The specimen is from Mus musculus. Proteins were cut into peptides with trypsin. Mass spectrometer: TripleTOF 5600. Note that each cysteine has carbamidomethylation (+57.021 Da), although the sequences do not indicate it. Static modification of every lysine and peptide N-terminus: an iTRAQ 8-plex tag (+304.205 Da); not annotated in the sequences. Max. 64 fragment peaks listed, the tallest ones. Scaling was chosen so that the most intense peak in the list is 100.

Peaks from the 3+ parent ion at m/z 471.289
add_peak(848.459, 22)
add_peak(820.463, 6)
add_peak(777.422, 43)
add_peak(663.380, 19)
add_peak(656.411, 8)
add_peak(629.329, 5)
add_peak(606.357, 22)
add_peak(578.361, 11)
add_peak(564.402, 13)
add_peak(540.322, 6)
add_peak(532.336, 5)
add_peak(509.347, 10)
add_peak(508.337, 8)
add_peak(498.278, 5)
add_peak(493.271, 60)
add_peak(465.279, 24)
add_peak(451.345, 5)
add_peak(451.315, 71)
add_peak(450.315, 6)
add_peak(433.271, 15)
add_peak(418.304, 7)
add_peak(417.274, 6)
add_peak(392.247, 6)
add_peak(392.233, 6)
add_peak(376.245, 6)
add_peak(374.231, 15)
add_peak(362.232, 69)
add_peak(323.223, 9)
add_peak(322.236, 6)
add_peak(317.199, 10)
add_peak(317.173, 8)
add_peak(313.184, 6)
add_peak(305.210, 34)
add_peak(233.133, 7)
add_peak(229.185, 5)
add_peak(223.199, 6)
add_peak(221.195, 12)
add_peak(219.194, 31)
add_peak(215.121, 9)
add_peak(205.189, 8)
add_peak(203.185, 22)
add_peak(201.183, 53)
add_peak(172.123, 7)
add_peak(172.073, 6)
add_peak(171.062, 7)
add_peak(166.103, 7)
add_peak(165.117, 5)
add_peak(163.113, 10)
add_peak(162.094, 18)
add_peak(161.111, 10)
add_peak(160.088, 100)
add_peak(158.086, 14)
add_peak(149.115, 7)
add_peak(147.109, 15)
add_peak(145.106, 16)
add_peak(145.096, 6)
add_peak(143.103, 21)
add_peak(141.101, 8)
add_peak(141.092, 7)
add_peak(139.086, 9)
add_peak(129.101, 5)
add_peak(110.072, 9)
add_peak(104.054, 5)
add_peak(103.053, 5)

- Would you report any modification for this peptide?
  Negative.

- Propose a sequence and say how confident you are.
  GMLGNAIK (confident)

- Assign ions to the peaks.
  M immonium 104.054, tag ion 305.210, b1 362.232, y1 451.315, prec-H2O+++ 465.279, b2 493.271, y2 564.402, a3 578.361, b3 606.357, b4 663.380, b5 777.422, a6 820.463, b6 848.459

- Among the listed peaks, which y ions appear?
  y1 and y2.

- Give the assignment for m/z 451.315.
  The m/z 451.315 peak is y1, meaning the last residue (K), charge 1+.